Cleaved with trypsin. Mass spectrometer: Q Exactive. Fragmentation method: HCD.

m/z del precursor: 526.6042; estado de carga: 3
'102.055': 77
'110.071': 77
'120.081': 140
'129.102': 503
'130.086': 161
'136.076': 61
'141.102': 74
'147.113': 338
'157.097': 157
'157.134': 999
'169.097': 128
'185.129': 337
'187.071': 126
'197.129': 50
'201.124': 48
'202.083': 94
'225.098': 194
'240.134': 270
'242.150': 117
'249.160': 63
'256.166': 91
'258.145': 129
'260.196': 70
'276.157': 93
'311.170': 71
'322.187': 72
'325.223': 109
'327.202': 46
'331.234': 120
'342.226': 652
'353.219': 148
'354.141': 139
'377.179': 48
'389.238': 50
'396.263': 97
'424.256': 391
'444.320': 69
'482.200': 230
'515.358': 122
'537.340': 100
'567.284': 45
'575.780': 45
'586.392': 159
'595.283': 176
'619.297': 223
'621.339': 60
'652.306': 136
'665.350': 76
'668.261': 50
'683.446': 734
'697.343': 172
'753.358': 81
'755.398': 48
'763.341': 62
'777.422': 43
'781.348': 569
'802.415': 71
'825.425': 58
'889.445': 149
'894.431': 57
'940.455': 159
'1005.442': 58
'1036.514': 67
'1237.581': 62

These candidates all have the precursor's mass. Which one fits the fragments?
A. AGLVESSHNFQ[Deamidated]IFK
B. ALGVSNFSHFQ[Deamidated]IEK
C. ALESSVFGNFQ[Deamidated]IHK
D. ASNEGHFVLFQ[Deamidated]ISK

Answer: B
Per candidate, the matched b and y ions number 4 for A, 14 for B, 3 for C and 1 for D.

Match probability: 0.98
Peak labels:
imm(E)	102.06
imm(H)	110.07
imm(F)	120.08
y(1)-H2O	129.10
y(1)-NH3	130.09
y(1)	147.11
a(2)	157.13
b(2)	185.13
b(3)	242.15
y(2)-H2O	258.15
y(2)	276.16
y(3)	389.24
y(9)++	575.78
b(11)++	595.28
y(10)++	619.30
y(5)	665.35
y(12)++	697.34
y(6)	802.42
y(7)	889.45
y(8)	1036.51
y(10)	1237.58